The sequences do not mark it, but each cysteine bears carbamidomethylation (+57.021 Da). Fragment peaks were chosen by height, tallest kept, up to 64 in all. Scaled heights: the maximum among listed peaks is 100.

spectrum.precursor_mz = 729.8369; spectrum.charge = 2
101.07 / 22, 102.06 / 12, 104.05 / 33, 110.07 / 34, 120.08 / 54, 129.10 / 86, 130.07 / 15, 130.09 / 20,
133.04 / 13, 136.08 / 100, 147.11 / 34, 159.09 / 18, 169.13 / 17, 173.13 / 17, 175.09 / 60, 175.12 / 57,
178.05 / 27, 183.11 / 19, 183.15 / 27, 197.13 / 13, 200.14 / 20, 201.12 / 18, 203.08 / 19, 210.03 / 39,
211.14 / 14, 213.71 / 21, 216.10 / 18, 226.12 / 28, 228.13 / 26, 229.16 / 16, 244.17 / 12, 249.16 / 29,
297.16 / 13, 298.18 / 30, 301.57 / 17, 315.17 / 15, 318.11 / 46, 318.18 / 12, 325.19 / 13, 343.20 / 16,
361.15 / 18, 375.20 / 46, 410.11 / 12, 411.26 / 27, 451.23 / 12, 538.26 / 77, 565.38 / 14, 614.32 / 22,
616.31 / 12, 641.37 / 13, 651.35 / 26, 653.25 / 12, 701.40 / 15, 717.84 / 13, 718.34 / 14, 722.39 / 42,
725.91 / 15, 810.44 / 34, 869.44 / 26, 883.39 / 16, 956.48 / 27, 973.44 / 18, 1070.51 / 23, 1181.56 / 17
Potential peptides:
1) MADANSFAIYGGNK	0.99
Modifications: none; Formula: C63H95N17O21S; Calculated mass: 1457.6609 Da; Precursor mass error: -1.1 ppm; Backbone bonds with an ion: 11 of 13; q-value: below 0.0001; Source protein: FERM, RhoGEF and pleckstrin domain-containing protein 2 (DPMN_135297, A0A9D4FYS0); Position in protein: 641-654
Assignments:
147.11: y1
318.18: y3
375.20: y4
538.26: y5
651.35: y6
722.39: y7
869.44: y8
956.48: y9
1070.51: y10
203.08: b2
318.11: b3
129.10: y1-18
130.09: y1-17
175.09: a2
104.05: imm. M
120.08: imm. F
136.08: imm. Y

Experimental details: Species of origin: Dreissena rostriformis bugensis. Digest: trypsin. Data acquired on Q Exactive HF-X.